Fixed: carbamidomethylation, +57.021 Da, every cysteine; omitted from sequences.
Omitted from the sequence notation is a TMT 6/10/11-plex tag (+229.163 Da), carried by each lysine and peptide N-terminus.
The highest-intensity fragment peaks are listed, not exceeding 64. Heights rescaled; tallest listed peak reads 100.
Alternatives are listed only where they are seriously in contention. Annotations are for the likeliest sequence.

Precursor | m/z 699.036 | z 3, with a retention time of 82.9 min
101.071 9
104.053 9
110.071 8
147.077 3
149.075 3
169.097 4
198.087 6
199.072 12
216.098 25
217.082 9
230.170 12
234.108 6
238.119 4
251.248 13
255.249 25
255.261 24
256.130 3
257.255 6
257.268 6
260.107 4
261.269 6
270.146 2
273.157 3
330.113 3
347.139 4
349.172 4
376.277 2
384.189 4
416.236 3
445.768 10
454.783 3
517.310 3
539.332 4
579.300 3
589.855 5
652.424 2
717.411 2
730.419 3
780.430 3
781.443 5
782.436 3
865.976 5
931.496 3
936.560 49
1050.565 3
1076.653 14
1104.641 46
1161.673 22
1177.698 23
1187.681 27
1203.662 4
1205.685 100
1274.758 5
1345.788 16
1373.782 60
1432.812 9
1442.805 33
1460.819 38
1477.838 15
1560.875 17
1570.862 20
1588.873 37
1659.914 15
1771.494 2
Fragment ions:
- y2, 234.108
- b2, 416.236
- b3, 579.300
- b4, 936.560
- b5++, 517.310
- b6, 1104.641
- b7, 1205.685
- b9, 1373.782
- b10, 1460.819
- b11, 1588.873
- b12, 1659.914
- b13++, 865.976
- b14++, 931.496
- y2-H2O, 216.098
- y2-NH3, 217.082
- y3-H2O, 347.139
- b7-H2O, 1187.681
- b10-H2O, 1442.805
- b11-H2O, 1570.862
- a6, 1076.653
- a7, 1177.698
- a9, 1345.788
- a10, 1432.812
- a11, 1560.875
- internal PA, 169.097
- internal PAS-H2O, 238.119
- internal PAS, 256.130
- internal MQ, 260.107
- internal PAT, 270.146
- internal PASQ, 384.189
- Q immonium, 101.071
- M immonium, 104.053
- tag ion, 230.170
Hits:
  GEYKPATPASQAAMQS, probability 99%
PTMs: only the fixed ones | Elemental formula: C85[13C]8H149N21[15N]2O29S | Monoisotopic mass: 2094.0821 Da | Explained intensity: 74% | Backbone bonds with an ion: 12 of 15 | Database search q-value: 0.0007 | Neutral mass: 2094.086 Da | Order taken from the database: G1-E2, P8-A9, Q15-S16

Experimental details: Organism: Cyprinodon variegatus. Liver proteins extracted in urea/thiourea/CHAPS by sonication, acetone precipitated, trypsin digested, TMT10-plex labelled, pooled, high-pH reversed-phase fractionated into 8 fractions; nanoLC (EASY-nLC) ESI-MS/MS on LTQ Orbitrap Elite. Recorded for this sample: run type: fraction series; material: liver; sex: male; TMT mix: 5 ethinyl estradiol 100 ng/L pools and 5 solvent control (DMSO) pools; time: 7 days exposure. The protein sample was treated with trypsin for digestion. Data were collected on LTQ Orbitrap Elite.